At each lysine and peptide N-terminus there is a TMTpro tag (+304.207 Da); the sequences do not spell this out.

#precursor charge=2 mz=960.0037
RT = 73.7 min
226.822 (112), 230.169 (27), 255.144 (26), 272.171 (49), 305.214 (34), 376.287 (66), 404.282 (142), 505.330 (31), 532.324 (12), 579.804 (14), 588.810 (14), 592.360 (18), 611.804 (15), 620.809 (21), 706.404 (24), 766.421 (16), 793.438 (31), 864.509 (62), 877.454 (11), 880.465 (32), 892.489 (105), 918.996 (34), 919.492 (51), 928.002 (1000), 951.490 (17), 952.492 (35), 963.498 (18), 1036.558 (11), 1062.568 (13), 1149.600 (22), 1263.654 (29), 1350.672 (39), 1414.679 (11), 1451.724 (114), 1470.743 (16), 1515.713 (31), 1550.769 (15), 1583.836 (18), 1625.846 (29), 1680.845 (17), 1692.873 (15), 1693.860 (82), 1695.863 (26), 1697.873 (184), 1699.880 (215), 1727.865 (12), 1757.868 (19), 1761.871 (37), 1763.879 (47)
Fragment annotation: {"y2-NH3": 255.144, "y2": 272.171, "tag ion": 305.214, "a1": 376.287, "b1": 404.282, "b2": 505.330, "y4": 532.324, "b3": 592.360, "b4": 706.404, "y6": 766.421, "b5": 793.438, "a6": 864.509, "y7": 880.465, "b6": 892.489, "p-CH4SO++": 928.002, "p-NH3++": 951.490, "y8-CH4SO": 963.498, "y9-CH4SO": 1062.568, "y10-CH4SO": 1149.600, "y12-CH4SO": 1350.672, "y12": 1414.679, "y13-CH4SO": 1451.724, "b11-CH4SO": 1470.743, "y13": 1515.713, "b12-CH4SO": 1583.836, "b13-NH3": 1727.865}
Best match: VTSNSVM(ox)NSFFIPR (confidence 99%)
Chemical formula: C79[13C]7H136N20[15N]2O25S
Backbone bonds with an ion: 10 of 13
Neutral mass: 1917.993 Da
Residues the ladder does not order: S9-F10, F11-I12, P13-R14

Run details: Protease used: trypsin. Acquired on Orbitrap Fusion Lumos.